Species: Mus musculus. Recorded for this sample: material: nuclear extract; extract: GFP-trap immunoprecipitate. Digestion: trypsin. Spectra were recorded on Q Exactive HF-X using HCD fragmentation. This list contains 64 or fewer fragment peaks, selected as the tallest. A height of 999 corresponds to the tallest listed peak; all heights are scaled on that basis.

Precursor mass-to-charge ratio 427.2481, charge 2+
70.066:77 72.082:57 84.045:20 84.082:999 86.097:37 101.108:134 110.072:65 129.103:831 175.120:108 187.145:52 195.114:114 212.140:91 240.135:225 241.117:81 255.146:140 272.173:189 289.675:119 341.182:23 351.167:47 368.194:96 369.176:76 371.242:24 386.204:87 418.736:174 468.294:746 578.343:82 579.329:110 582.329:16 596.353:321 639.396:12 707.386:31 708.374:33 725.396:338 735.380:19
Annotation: 70.066 imm P, 72.082 imm V, 84.045 imm E-H2O, 84.082 imm K-NH3, 101.108 a1, 175.120 y1, 240.135 b2-H2O, 241.117 b2-NH3, 255.146 y2-NH3, 272.173 y2, 368.194 b3-H2O, 369.176 b3-NH3, 371.242 y3, 386.204 b3, 418.736 parent-NH3²⁺, 468.294 y4, 579.329 y5-NH3, 582.329 b5, 596.353 y5, 707.386 y6-H2O, 708.374 y6-NH3, 725.396 y6
Proposed peptide: KEQPVPR, probability 99%
Mods: none | Calculated monoisotopic mass: 852.4818 Da | Mass error: -0.1 ppm | Matched intensity: 73% | Bonds covered: 6 of 6 | Residues whose order the peaks leave open: none